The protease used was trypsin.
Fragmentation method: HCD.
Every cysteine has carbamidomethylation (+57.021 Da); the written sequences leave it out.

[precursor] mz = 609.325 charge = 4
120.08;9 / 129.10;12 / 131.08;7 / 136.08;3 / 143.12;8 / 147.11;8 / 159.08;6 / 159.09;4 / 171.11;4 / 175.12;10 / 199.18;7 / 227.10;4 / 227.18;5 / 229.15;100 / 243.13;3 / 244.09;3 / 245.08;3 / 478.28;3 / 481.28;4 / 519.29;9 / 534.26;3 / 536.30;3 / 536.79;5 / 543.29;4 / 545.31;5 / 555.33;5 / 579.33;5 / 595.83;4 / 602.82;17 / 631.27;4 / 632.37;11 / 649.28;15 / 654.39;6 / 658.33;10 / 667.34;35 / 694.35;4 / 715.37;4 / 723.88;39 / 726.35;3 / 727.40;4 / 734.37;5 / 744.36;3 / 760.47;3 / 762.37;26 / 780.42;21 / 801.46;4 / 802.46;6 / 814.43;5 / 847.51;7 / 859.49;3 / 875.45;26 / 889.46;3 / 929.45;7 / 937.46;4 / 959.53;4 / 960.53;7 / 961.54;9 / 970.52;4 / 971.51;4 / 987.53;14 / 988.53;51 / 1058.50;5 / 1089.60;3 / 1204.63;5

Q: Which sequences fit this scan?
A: KFEEDLLLLEDQNSKLSKER (99%)

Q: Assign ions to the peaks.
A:
988.53  b8
723.88  y12^2+
667.34  y11^2+
762.37  b6
875.45  b7
780.42  y13^2+
602.82  y10^2+
649.28  b5
632.37  y5
175.12  y1
658.33  y11-18^2+
120.08  imm F
961.54  y8
519.29  y4
960.53  a8
199.18  internal LL-28
536.79  y9-17^2+
545.31  y9^2+
734.37  a6
227.18  internal LL
1204.63  y10
971.51  b8-17
715.37  y12-17^2+
970.52  b8-18
481.28  y8^2+
631.27  b5-18
245.08  internal ED
760.47  y6
534.26  b4
243.13  internal LE
744.36  b6-18
244.09  internal DQ
1089.60  y9
536.30  y9-18^2+

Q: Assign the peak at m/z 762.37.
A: What appears at m/z 762.37 is b6, namely the first 6 residues (KFEEDL), charge 1+.

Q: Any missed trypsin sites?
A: The missed-cleavage count is 3, with no cut after K1, K15 and K18.

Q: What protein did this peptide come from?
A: Myosin-14 (MYH14, Q7Z406), residues 999 to 1018.